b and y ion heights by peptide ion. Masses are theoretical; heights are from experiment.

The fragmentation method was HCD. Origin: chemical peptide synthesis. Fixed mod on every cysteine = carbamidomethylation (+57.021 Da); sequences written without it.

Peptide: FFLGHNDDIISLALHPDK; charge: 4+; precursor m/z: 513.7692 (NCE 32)
147.113	120	y1+
248.629	47	y4++
262.140	88	y2+
295.144	331	b2+
305.171	42	y5++
331.862	10	y9+++
340.690	94	y6++
359.193	806	y3+
397.232	157	y7++
408.228	17	b3+
440.748	277	y8++
473.706	85	b8++
496.251	368	y4+
497.290	115	y9++
529.942	41	y14+++
548.950	56	y15+++
553.832	17	y10++
586.644	74	y16+++
602.309	30	b5+
609.336	300	y5+
611.346	23	y11++
635.667	37	y17+++
635.988	47	b17+++
668.859	14	y12++
680.373	791	y6+
716.352	14	b6+
725.880	15	y13++
793.457	336	y7+
822.921	34	y15++
831.378	13	b7+
880.489	999	y8+
946.405	258	b8+
993.573	137	y9+
1059.489	148	b9+
1259.605	11	b11+

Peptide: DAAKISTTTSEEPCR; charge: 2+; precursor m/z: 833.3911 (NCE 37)
175.119	242	y1+
187.071	599	b2+
258.108	192	b3+
335.150	22	y2+
386.203	163	b4+
432.202	819	y3+
499.287	413	b5+
561.245	277	y4+
586.320	53	b6+
687.367	11	b7+
690.288	59	y5+
704.840	40	y12++
775.878	9	y14++
777.320	154	y6+
878.367	205	y7+
979.415	233	y8+
1080.463	237	y9+
1167.495	999	y10+
1280.579	385	y11+
1408.674	23	y12+

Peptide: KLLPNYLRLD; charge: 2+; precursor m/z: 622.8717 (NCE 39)
134.045	4	y1+
242.186	66	b2+
247.129	9	y2+
355.270	126	b3+
403.230	39	y3+
445.740	92	y7++
502.282	11	y8++
516.314	48	y4+
679.377	79	y5+
729.429	54	b6+
793.420	134	y6+
842.513	25	b7+
890.473	999	y7+
1003.557	271	y8+
1116.641	127	y9+

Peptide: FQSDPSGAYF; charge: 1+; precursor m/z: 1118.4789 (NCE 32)
166.086	23	y1+
276.134	887	b2+
329.150	380	y2+
363.166	161	b3+
400.187	124	y3+
457.208	26	y4+
478.193	348	b4+
544.240	37	y5+
575.246	82	b5+
641.293	999	y6+
662.278	135	b6+
719.299	110	b7+
756.320	35	y7+
790.337	330	b8+
843.352	10	y8+
953.400	95	b9+